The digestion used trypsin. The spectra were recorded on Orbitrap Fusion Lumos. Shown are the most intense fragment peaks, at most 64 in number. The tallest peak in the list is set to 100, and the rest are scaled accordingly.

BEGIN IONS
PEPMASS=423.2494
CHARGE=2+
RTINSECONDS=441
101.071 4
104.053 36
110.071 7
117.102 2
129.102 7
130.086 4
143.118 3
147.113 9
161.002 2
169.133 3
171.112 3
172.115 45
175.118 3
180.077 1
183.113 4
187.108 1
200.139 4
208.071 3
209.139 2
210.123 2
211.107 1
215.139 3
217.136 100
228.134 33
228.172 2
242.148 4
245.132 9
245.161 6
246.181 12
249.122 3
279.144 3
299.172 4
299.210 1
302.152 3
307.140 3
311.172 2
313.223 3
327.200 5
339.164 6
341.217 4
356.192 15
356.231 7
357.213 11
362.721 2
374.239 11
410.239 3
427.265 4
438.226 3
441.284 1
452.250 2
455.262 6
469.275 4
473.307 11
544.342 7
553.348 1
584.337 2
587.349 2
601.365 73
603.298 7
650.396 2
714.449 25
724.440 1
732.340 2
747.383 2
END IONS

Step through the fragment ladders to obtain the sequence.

Neutral precursor mass: 844.484 Da, from m/z 423.2494 at charge 2+.

Reading the y ions from the C-terminus, with water plus a proton (19.018) as the start:
y1 147.113: +128.095 = K
y2 246.181: +99.068 = V
y3 374.239: +128.058 = Q
y4 473.307: +99.068 = V
y5 544.342: +71.035 = A
y6 601.365: +57.023 = G
y7 714.449: +113.084 = L/I
Taking the last y ion from MH+ leaves 131.04 = M

b ions, from the N-terminus, starting at a proton (1.007):
b2 245.132: +244.125 = maybe F + P, or L/I + M; order not shown
b3 302.152: +57.020 = G

MLGAVQVK matches; calculated mass 844.484 Da. The masses do not tell L from I, so that choice is not read from the ladders.

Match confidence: 99%
Labelled peaks: 101.071 [Imm-Q], 104.053 [Imm-M], 129.102 [y1-H2O], 130.086 [y1-NH3], 143.118 [int(LG-CO)], 147.113 [y1], 171.112 [int(LG)], 200.139 [int(VQ-CO)], 217.136 [a2], 228.134 [int(VQ)], 228.172 [y2-H2O], 242.148 [int(LGA)], 245.132 [b2], 246.181 [y2], 299.172 [int(AVQ)], 302.152 [b3], 327.200 [int(VQV)], 341.217 [int(LGAV)], 356.192 [int(GAVQ)], 356.231 [y3-H2O], 357.213 [y3-NH3], 374.239 [y3], 473.307 [y4], 544.342 [y5], 584.337 [y6-NH3], 601.365 [y6], 714.449 [y7]